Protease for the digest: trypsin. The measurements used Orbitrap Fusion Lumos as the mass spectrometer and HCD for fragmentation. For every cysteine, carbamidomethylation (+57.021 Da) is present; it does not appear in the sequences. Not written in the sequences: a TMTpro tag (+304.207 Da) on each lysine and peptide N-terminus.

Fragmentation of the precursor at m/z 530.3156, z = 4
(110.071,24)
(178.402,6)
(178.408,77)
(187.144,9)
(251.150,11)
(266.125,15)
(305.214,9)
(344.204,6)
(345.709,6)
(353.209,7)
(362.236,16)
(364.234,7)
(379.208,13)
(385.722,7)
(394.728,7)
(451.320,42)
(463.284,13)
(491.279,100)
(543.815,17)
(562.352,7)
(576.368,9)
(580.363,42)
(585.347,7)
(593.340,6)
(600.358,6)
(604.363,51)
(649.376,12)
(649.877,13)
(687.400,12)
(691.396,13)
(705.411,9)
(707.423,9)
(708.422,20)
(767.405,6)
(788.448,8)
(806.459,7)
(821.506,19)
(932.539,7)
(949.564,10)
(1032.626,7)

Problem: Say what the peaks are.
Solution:
451.320  y1
580.363  y2
708.422  y3
821.506  y4
949.564  y5
543.815  y6++
600.358  y7++
707.423  y9++
362.236  b1
491.279  b2
604.363  b3
705.411  b4
806.459  b5
1032.626  b7
585.347  b8++
649.376  b9++
562.352  y2-H2O
691.396  y3-NH3
345.709  y3-H2O++
932.539  y5-NH3
687.400  b4-H2O
788.448  b5-H2O
463.284  a2
576.368  a3
251.150  int. IH
266.125  int. HQ
364.234  int. LIH
379.208  int. IHQ
110.071  imm(H)
305.214  tag ion
649.877  b9++ isotope

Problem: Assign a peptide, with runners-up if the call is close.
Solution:
- GELTTLIHQLQEK (99%)

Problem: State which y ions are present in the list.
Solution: y1, y2, y3, y4, y5, y6, y7 and y9.